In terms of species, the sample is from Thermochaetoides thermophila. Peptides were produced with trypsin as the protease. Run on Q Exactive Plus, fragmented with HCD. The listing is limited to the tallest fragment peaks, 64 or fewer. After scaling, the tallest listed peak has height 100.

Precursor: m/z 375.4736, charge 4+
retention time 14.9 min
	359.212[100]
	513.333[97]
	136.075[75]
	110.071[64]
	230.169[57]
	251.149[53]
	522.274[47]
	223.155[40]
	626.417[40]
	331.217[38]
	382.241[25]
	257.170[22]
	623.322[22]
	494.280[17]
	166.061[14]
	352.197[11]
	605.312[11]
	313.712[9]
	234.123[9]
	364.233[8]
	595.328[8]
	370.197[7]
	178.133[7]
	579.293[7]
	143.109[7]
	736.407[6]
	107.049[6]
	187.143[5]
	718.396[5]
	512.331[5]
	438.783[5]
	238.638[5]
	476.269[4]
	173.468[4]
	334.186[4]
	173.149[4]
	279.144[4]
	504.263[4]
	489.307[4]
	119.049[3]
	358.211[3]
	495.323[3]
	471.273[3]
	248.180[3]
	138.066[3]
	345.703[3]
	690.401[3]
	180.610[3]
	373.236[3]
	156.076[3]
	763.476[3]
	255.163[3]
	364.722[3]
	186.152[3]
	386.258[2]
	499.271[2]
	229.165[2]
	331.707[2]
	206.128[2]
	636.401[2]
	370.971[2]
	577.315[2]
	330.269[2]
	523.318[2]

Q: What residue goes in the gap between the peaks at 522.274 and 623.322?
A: The difference is 101.048, which corresponds to threonine (T), residue mass 101.048.

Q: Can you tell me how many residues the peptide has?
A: It contains 8 residues.

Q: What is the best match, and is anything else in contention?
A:
#1 (+229.16)-EYTIHLHK(+229.16) - secure, 99%

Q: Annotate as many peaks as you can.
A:
513.33 → y2 +HK(+229.16)
257.17 → y2 2+
626.42 → y3 +L
313.71 → y3 2+
763.48 → y4 +H
382.24 → y4 2+
255.16 → y4 3+
438.78 → y5 2+ +I
489.31 → y6 2+ +T
359.21 → b1 +(+229.16)-E
522.27 → b2 +Y
623.32 → b3 +T
736.41 → b4 +I
495.32 → y2-H2O
504.26 → b2-H2O
605.31 → b3-H2O
718.40 → b4-H2O
331.22 → a1
494.28 → a2
595.33 → a3
370.97 → prec-H2O 4+
223.16 → internal-IH-CO
251.15 → internal-IH
334.19 → internal-TIH-H2O
352.20 → internal-TIH
364.23 → internal-IHL
110.07 → Imm-H
136.08 → Imm-Y
230.17 → tag ion